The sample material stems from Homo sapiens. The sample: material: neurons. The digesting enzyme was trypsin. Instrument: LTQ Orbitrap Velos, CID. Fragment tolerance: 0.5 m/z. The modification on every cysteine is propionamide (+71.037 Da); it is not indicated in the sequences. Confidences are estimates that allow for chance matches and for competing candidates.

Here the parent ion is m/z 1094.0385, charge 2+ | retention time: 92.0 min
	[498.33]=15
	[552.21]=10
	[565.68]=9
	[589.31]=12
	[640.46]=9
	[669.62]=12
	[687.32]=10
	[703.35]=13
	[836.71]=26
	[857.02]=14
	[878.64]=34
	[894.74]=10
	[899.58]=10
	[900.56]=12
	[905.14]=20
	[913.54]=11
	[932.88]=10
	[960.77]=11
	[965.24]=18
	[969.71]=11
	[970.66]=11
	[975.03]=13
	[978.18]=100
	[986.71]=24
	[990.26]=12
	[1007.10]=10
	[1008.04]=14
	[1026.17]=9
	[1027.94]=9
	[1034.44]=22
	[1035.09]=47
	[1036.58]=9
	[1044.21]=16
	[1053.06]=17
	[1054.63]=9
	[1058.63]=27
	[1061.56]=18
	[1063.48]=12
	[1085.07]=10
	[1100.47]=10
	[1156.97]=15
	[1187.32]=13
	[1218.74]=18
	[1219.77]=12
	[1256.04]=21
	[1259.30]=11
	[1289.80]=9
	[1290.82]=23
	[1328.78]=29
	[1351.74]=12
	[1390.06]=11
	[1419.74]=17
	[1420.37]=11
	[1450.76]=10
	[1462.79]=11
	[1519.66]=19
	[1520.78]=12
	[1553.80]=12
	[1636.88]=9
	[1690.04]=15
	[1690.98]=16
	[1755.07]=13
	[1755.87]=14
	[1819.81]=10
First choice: TPAVEGLTEAEEEELRAELT
Estimated confidence: 99%
Modified residues: none
Calculated monoisotopic mass: 2186.0590 Da
Mass error: +1.6 ppm
Explained intensity: 29%
Cleavages seen: 8 of 19
Protein: Tumor protein D54 (TPD52L2, O43399)
Residues: 35-54
Order not shown by the fragments: T1-E5, G6-L7, T8-E9, E13-L15, A17-E18, L19-T20
Marked peaks: 978.18 b18^2, 1519.66 y13, 1218.74 y10, 1690.98 y15+i, 498.33 b5, 1690.04 y15, 1755.87 b16+i, 1755.07 b16, 1520.78 y13+i, 1219.77 y10+i, 589.31 y5, 960.77 y8, 969.71 b10, 1085.07 prec-18^2, 1289.80 y11, 640.46 a7